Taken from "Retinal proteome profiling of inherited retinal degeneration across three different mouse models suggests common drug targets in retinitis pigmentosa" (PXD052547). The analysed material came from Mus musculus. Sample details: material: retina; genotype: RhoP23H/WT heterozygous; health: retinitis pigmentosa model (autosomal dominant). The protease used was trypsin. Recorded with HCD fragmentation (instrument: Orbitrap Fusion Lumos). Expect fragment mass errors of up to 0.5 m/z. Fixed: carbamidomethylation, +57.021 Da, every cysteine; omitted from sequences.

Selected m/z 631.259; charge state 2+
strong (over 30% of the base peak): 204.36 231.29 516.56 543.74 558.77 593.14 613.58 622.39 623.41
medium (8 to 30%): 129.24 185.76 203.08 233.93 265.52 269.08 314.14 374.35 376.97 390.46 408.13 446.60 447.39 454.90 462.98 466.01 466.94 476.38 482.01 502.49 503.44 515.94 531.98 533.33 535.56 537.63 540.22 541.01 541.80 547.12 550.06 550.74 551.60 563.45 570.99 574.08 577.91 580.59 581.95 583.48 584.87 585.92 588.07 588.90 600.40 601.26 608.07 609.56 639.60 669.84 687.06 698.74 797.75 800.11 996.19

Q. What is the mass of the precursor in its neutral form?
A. The value is 1260.503 Da, the product of (m/z − 1.00728) and 2.

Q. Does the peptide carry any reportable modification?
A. No, nothing to report.

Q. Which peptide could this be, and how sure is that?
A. {"TEDTQHCGEGK": "strong"}

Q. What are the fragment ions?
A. y1-H2O 129.24, y2 204.36, b2 231.29, y4 390.46, y9²⁺ 516.56, y5-NH3 533.33, precursor-H2O²⁺ 622.39

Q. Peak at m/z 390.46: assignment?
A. You are looking at y4 at m/z 390.46, which corresponds to the last 4 residues (GEGK), charge 1+.

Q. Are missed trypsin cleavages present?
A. No site was missed.

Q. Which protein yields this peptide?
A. Sodium-coupled neutral amino acid transporter 3 (Slc38a3, Q9DCP2), residues 35 to 45.

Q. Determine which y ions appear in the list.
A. y2, y4 and y9.